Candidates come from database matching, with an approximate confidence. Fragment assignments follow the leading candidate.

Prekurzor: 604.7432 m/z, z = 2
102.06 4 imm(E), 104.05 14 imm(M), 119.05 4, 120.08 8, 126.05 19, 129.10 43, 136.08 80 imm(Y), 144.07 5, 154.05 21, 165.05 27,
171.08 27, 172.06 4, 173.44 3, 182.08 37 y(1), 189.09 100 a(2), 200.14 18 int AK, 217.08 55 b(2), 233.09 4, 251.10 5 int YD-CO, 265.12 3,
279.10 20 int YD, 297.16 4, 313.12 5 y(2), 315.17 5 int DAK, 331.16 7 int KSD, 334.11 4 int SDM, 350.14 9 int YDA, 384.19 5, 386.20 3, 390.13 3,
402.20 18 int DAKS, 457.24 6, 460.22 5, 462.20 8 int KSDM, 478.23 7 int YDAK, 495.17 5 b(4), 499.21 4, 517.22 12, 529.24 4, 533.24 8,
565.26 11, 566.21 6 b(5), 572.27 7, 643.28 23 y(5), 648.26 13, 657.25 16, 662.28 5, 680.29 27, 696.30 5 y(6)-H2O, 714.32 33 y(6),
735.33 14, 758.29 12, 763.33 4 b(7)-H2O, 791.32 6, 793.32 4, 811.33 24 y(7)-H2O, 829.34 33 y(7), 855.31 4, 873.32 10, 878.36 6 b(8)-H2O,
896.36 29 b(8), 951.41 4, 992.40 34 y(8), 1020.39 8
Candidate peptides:
#1 SEYDAKSDMY (high)
PTMs: none
Error: +1.3 ppm
Explained intensity: 62%
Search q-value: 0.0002
Precursor neutral mass: 1207.472 Da

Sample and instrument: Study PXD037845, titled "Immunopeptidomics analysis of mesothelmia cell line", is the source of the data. The biological material was derived from Homo sapiens. The peptides went into the measurement without being digested by a protease. Analysis was carried out on Orbitrap Fusion.